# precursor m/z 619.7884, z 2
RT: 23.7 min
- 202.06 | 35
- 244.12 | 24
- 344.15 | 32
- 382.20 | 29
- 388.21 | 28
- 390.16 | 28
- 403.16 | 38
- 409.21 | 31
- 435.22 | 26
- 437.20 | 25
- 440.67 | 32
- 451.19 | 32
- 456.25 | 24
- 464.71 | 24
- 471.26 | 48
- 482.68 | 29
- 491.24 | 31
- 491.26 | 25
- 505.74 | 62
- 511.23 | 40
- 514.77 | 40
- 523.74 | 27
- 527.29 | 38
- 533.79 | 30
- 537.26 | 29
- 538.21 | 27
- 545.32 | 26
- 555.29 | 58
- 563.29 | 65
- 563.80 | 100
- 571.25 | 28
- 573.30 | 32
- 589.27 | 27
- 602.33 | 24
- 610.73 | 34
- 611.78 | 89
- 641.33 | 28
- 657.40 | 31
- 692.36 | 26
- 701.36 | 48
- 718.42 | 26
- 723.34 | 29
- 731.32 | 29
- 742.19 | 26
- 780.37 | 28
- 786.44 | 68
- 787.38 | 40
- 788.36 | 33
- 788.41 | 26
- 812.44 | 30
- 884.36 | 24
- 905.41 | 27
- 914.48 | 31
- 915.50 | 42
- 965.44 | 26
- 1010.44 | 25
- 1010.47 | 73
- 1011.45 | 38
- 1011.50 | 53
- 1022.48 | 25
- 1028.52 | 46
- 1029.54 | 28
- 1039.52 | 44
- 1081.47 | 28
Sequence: not identified
Neutral mass: 1237.562 Da

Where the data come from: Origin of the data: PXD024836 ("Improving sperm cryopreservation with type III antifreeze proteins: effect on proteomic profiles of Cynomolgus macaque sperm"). Sample conditions: organism: Macaca fascicularis; material: sperm. Proteolysis: trypsin. Spectra from timsTOF Pro.